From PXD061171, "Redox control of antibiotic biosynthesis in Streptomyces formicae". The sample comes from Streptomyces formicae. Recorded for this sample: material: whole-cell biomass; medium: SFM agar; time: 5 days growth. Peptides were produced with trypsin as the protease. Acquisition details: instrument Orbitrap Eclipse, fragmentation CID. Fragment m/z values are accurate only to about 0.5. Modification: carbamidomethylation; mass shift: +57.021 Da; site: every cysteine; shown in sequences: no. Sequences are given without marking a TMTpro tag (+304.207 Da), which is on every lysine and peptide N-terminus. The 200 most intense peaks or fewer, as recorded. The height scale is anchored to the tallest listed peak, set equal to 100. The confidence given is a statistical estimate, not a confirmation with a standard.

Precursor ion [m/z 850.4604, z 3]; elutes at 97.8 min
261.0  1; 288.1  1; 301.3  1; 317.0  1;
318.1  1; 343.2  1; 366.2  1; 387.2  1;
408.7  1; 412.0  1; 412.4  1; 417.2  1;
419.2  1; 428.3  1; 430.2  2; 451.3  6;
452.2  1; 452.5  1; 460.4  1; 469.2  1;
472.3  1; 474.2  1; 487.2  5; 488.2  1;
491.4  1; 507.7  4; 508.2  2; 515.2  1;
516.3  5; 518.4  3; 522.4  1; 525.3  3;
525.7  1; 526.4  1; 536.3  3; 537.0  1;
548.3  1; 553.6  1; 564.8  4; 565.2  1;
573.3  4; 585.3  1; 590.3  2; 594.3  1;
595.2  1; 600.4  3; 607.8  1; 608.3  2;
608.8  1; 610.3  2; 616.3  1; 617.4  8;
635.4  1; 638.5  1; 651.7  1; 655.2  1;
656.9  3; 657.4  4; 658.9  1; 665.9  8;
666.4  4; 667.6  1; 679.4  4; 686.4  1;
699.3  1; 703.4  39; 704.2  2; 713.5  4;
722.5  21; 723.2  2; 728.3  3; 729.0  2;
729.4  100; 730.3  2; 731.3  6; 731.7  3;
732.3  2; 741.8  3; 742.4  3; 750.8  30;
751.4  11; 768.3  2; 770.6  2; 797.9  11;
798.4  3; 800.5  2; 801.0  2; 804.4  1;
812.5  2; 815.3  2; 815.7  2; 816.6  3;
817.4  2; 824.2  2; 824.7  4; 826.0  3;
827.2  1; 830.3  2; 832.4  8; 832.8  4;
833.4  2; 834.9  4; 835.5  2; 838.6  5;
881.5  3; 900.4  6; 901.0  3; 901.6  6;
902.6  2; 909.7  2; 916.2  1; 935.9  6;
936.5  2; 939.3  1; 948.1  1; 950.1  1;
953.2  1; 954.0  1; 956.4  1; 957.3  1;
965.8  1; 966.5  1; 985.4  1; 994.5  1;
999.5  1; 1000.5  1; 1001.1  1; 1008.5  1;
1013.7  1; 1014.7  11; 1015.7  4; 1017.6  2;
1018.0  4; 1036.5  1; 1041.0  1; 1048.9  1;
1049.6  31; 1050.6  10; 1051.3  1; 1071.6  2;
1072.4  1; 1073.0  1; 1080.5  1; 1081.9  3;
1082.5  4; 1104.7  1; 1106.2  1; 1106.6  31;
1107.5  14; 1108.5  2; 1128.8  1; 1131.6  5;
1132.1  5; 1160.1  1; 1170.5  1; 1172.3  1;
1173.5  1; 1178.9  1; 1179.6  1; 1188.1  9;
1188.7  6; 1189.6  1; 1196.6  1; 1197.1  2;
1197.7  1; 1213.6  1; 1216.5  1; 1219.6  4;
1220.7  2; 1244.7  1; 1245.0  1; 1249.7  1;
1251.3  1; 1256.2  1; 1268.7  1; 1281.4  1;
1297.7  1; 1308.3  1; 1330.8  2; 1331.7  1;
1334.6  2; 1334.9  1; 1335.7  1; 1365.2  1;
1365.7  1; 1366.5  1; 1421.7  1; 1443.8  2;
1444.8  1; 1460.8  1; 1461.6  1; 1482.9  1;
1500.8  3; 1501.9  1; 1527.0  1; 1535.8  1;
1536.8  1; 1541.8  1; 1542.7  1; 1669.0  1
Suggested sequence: NVVNIGIGGSDLGPAMAYEVLR
Confidence: 0.99
PTMs: only the fixed ones
Molecular formula: C106[13C]7H186N28[15N]2O34S
Monoisotopic mass: 2548.3644 Da
Mass error: -2.0 ppm
Cleavages seen: 11 of 21
Source protein: Glucose-6-phosphate isomerase (pgi, A0A291Q622)
Protein positions: 151-172
Peaks accounted for: y10 1106.6 | y9 1049.6 | b13^2 750.8 | b12^2 722.5 | y10+i 1107.5 | b7 1014.7 | y9+i 1050.6 | b21^2 1188.1 | b11^2 665.9 | b3 617.4 | y4 516.3 | b20^2 1131.6 | y5 679.4 | b7+i 1015.7 | y11 1219.6 | b11-H2O^2 656.9 | y9^2 525.3 | b15-H2O^2 826.0 | y7 881.5 | b2 518.4 | b13 1500.8 | b3-NH3 600.4 | y11+i 1220.7 | b13+i 1501.9